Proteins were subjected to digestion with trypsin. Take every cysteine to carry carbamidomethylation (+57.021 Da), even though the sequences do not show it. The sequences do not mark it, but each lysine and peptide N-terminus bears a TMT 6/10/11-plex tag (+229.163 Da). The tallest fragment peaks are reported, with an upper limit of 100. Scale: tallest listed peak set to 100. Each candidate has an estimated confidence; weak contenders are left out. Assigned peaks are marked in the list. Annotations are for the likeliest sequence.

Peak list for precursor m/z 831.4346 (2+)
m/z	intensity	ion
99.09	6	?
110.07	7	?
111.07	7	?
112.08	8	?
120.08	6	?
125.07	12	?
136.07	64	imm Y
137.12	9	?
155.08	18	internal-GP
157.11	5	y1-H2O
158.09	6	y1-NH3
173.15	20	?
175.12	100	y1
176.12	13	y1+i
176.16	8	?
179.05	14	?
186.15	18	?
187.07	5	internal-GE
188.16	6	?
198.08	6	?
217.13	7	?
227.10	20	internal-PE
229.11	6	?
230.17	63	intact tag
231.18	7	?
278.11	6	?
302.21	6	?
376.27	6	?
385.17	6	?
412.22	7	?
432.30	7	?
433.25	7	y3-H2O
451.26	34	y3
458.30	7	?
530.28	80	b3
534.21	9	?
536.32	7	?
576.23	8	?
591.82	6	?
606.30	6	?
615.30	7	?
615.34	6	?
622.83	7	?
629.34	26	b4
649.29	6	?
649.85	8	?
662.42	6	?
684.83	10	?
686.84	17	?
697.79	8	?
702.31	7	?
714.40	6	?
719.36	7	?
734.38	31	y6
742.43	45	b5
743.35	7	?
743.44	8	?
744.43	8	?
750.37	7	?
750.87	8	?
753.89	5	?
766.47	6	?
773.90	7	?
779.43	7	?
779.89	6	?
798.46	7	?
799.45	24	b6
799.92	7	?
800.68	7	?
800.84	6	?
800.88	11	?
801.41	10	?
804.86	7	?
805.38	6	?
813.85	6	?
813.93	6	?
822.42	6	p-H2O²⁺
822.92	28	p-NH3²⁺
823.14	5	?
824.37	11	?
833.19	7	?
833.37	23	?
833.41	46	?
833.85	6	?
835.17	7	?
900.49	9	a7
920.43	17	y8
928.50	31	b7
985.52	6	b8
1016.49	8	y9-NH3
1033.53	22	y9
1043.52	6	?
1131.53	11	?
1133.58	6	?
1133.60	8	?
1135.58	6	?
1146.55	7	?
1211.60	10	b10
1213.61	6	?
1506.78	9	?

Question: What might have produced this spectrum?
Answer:
1. ANDVIGEGPEYLR: firm, 99%

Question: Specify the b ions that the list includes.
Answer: b3, b4, b5, b6, b7, b8 and b10.

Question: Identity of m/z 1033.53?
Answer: m/z 1033.53 corresponds to y9, i.e. the last 9 residues (IGEGPEYLR), charge 1+.

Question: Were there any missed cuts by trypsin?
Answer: None.